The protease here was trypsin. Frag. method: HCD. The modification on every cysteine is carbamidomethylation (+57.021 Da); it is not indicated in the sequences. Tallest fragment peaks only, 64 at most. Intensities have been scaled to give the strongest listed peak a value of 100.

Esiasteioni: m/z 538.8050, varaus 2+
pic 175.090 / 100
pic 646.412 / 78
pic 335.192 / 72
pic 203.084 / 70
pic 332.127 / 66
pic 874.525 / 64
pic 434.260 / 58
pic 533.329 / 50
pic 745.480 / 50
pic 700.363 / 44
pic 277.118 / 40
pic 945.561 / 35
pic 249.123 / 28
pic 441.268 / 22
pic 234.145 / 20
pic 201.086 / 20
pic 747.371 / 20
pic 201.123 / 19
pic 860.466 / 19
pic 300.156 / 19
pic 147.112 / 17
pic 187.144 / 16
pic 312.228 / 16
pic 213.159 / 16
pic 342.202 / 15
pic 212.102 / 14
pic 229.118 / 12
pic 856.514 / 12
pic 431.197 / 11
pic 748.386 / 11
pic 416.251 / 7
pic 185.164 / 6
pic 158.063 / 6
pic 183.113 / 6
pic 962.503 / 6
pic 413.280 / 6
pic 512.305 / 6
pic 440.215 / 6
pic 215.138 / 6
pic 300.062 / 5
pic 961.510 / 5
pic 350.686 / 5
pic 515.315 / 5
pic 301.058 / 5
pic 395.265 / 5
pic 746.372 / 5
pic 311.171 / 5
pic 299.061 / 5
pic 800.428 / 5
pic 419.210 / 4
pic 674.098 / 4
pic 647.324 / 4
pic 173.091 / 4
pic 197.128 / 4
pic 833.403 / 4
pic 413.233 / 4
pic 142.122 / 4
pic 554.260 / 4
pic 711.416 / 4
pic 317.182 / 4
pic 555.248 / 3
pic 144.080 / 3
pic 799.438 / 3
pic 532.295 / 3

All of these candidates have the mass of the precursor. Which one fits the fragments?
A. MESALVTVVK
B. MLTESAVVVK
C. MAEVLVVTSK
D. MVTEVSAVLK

Choice C, MAEVLVVTSK.

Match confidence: confident
Labelled peaks:
mz,ion
147.11,y1
173.09,int(AE-CO)
175.09,a2
183.11,int(VT-H2O)
185.16,int(VL-CO)
201.09,int(AE)
201.12,int(VT)
203.08,b2
213.16,int(VL)
229.12,int(EV)
234.15,y2
300.16,int(AEV)
312.23,int(VLV)
317.18,y3-H2O
332.13,b3
335.19,y3
342.20,int(EVL)
416.25,y4-H2O
431.20,b4
434.26,y4
441.27,int(EVLV)
515.32,y5-H2O
533.33,y5
646.41,y6
745.48,y7
856.51,y8-H2O
874.53,y8
945.56,y9